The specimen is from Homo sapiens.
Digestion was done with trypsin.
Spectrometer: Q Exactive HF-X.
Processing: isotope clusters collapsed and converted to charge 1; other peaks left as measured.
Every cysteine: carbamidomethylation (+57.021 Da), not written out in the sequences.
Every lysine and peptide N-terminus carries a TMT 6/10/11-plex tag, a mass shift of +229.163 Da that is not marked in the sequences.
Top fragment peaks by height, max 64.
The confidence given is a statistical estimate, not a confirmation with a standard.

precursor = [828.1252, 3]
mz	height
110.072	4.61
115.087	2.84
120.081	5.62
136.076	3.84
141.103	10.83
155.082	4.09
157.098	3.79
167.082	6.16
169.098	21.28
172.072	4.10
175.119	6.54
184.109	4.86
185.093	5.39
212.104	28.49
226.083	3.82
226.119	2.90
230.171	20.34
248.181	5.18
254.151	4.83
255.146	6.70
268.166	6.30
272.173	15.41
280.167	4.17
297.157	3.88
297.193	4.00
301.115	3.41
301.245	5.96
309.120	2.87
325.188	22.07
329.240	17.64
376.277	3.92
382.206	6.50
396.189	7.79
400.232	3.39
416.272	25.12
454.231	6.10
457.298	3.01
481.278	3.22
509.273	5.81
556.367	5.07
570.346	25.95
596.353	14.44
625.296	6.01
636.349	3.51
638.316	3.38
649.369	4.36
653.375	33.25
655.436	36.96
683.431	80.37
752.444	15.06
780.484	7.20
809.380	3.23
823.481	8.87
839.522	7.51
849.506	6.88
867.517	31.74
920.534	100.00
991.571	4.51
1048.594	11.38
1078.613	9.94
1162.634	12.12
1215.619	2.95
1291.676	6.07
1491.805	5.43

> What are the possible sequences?
VSPGLPSPNLENGAPAVGPVQPR (0.99)

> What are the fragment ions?
| m/z | ion |
|---|---|
| 175.119 | y1 +R |
| 272.173 | y2 +P |
| 400.232 | y3 +Q |
| 596.353 | y5 +PV |
| 653.375 | y6 +G |
| 752.444 | y7 +V |
| 823.481 | y8 +A |
| 920.534 | y9 +P |
| 991.571 | y10 +A |
| 1048.594 | y11 +G |
| 1162.634 | y12 +N |
| 1291.676 | y13 +E |
| 329.240 | b1 +V |
| 416.272 | b2 +S |
| 570.346 | b4 +PG |
| 683.431 | b5 +L |
| 780.484 | b6 +P |
| 867.517 | b7 +S |
| 1078.613 | b9 +PN |
| 1491.805 | b13 |
| 255.146 | y2-NH3 |
| 636.349 | y6-NH3 |
| 849.506 | b7-H2O |
| 301.245 | a1 |
| 655.436 | a5 |
| 839.522 | a7 |
| 141.103 | internal AP-CO |
| 155.082 | internal PG |
| 157.098 | internal VG |
| 167.082 | internal SP-H2O |
| 169.098 | internal AP |
| 172.072 | internal NG |
| 184.109 | internal PN-CO |
| 185.093 | internal SP |
| 212.104 | internal PN |
| 226.119 | internal QP |
| 254.151 | internal VGP |
| 268.166 | internal PGL |
| 297.157 | internal GAPA |
| 301.115 | internal ENG |
| 325.188 | internal PNL |
| 382.206 | internal GPVQ |
| 396.189 | internal PSPN |
| 454.231 | internal PNLE |
| 509.273 | internal PSPNL |
| 625.296 | internal PNLENG |
| 638.316 | internal PSPNLE |
| 230.171 | cleaved tag |

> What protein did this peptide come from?
LIM domain-containing protein 1 (LIMD1, Q9UGP4), residues 271 to 293.

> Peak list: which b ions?
b1, b2, b4, b5, b6, b7, b9 and b13.